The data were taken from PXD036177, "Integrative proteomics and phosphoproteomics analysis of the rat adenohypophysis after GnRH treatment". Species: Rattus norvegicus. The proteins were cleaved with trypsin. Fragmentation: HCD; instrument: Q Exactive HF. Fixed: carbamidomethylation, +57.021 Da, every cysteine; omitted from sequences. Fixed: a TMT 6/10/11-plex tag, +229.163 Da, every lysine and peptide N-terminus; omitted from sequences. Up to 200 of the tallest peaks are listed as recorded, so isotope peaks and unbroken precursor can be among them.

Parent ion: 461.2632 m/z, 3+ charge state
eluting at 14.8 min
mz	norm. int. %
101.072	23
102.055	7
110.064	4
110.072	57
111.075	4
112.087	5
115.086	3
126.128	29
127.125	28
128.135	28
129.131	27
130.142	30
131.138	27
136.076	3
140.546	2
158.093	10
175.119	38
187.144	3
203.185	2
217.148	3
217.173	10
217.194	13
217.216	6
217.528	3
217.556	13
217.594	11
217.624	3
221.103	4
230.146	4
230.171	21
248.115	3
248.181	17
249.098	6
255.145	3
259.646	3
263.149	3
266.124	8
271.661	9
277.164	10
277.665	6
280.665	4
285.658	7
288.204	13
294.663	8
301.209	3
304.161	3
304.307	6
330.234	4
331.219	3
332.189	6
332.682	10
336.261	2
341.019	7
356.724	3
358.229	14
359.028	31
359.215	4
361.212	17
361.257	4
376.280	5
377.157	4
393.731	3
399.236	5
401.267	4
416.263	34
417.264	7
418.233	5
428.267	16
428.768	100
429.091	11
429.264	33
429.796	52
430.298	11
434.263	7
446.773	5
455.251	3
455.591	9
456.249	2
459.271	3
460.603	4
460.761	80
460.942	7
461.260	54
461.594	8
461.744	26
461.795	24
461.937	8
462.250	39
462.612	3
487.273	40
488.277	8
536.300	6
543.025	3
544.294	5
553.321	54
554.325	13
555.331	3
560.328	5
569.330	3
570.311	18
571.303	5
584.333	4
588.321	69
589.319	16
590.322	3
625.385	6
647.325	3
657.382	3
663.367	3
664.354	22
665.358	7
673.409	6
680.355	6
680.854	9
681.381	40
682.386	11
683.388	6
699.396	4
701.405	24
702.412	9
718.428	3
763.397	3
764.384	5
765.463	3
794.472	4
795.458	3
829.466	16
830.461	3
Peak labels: y1 = 175.119, y2 = 288.204, y3 = 416.263, y4 = 553.321, y4^2 = 277.164, y5 = 681.381, y6 = 794.472, b1 = 358.229, b2 = 487.273, b3 = 588.321, b4 = 701.405, b5 = 829.466, y1-17 = 158.093, y3-17 = 399.236, y4-17 = 536.300, y5-17 = 664.354, y5-17^2 = 332.682, b3-18 = 570.311, a1 = 330.234, a3 = 560.328, a4 = 673.409, prec-17^3 = 455.591, int(QH) = 266.124, imm Q = 101.072, imm E = 102.055, imm H = 110.072, imm R-17 = 112.087, tag ion = 230.171, reporter ion = 126.128, reporter ion = 127.125, reporter ion = 128.135, reporter ion = 129.131, reporter ion = 130.142, reporter ion = 131.138, imm H iso1 = 111.075, y4^2 iso1 = 277.665, y3 iso1 = 417.264, b2 iso1 = 488.277, y4 iso1 = 554.325, y4 iso2 = 555.331, b3 iso1 = 589.319, b3 iso2 = 590.322, y5-17 iso1 = 665.358, y5 iso1 = 682.386, y5 iso2 = 683.388, b4 iso1 = 702.412
Sequence: QETIQHQLR [0.99]
Theoretical neutral mass: 1380.7677 Da
Mass error: +0.1 ppm
Bonds covered: 8 of 8
Taxon: Rattus norvegicus